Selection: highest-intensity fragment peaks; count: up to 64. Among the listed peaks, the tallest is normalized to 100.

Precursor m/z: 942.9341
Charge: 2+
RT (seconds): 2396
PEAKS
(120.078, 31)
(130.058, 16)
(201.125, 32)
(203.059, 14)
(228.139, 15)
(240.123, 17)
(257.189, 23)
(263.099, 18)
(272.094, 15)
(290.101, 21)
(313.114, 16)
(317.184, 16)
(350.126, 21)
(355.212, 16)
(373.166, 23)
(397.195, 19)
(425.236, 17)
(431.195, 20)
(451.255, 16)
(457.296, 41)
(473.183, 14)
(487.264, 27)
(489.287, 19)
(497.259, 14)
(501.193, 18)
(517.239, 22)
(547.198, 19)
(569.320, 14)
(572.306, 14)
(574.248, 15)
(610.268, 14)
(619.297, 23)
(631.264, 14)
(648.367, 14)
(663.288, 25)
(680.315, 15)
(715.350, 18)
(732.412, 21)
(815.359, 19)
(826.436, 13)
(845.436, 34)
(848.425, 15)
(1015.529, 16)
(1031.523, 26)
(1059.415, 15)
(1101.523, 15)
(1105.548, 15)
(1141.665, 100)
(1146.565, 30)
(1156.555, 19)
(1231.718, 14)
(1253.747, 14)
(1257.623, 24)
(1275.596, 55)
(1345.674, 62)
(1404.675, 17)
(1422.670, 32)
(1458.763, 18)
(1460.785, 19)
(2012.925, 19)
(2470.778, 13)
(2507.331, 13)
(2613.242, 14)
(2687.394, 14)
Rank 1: SSDLNKSIWDEFISDE, probability 0.99
PTMs: none
Chemical formula: C82H121N19O32
Bond coverage: 9 of 15
Protein match: Claudin domain-containing protein 1 (CLDND1, Q9NY35)
Precursor neutral mass: 1883.854 Da
Order not fixed by the main ion series: S1-D3, L4-N5, K6-I8, D15-E16
Fragment annotation:
ion	m/z
immonium F	120.078
y2	263.099
b3-H2O	272.094
b3	290.101
y3	350.126
b5	517.239
y5	610.268
b7-NH3	715.350
b8	845.436
b9	1031.523
b10	1146.565
b11-H2O	1257.623
b11	1275.596
b12-H2O	1404.675
b12	1422.670

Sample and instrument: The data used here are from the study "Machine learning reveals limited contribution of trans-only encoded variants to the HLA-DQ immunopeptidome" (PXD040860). Material from Homo sapiens was analysed. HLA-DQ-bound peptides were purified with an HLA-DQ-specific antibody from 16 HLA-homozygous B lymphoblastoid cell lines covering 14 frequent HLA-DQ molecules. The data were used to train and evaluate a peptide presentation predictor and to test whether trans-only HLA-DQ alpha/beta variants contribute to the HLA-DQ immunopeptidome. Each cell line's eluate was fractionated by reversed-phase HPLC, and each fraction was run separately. Sample details: run type: fraction series; strain: IHW09063; material: HLA-homozygous B lymphoblastoid cells; medium: RPMI with 15% fetal bovine serum and sodium pyruvate; extract: HLA-DQ-bound peptides (SPVL3 antibody affinity eluate); fraction: RP-HPLC fraction 25. Protease digestion: not performed. MS instrument: TripleTOF 5600.